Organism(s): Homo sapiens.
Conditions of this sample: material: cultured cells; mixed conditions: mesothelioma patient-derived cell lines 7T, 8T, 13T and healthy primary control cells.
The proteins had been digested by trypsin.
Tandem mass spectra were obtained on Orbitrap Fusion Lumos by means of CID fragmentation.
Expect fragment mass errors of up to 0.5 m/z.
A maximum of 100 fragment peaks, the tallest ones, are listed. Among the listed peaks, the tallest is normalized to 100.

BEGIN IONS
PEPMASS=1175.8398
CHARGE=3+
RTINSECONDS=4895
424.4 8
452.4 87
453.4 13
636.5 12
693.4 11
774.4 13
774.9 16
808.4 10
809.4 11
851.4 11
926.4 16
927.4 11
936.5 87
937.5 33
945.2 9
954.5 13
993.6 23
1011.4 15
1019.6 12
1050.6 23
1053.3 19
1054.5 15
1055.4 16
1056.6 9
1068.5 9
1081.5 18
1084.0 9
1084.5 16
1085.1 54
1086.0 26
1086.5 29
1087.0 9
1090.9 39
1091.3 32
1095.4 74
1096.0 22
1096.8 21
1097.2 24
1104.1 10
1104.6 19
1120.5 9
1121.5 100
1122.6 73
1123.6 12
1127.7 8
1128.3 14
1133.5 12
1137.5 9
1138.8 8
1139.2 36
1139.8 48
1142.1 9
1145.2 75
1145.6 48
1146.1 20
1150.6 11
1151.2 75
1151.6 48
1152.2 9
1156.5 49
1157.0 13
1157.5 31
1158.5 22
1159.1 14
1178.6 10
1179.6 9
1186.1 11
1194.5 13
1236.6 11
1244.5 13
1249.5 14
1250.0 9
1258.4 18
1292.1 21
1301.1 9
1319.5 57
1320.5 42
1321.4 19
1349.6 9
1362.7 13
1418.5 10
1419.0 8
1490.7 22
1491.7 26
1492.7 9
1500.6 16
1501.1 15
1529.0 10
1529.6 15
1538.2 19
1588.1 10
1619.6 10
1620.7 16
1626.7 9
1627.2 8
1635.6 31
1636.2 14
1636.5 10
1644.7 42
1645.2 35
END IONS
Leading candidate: [+304.2071]-FPSGN[+0.9840]QGGAGPSQGSGGGTGGSVYTEDNDDDLYG
Estimated confidence: 90%
Other possibilities: [+304.2071]-FPSGNQ[+0.9840]GGAGPSQGSGGGTGGSVYTEDNDDDLYG (confidence 5%)
Same sequence; the site is what is uncertain.
Mods: a TMTpro tag on the N-terminus and deamidation on N5 | Chemical formula: C140[13C]7H214N38[15N]2O61 | Monoisotopic mass: 3524.5049 Da | Precursor error: -2.1 ppm | Share of listed intensity explained: 38% | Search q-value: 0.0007 | Organism: Homo sapiens | Precursor neutral mass: 3524.498 Da
Fragment ions under the best match:
m/z 1121.5: b9
m/z 452.4: b1
m/z 936.5: b6
m/z 1122.6: b9+i
m/z 1319.5: y11
m/z 1156.5: y10
m/z 1644.7: b32^2
m/z 1320.5: y11+i
m/z 937.5: b6+i
m/z 1491.7: b13+i
m/z 993.6: b7
m/z 1050.6: b8
m/z 1490.7: b13
m/z 926.4: y8
m/z 1055.4: y9
m/z 453.4: b1+i
m/z 1362.7: b12
m/z 636.5: b3
m/z 1150.6: a10
m/z 927.4: y8+i
m/z 693.4: b4
m/z 1104.1: b23^2
m/z 808.4: b5
m/z 1418.5: y12
m/z 1619.6: y15
m/z 1178.6: b10
m/z 1056.6: y9+i
m/z 1179.6: b10+i
m/z 1301.1: b26^2
m/z 424.4: a1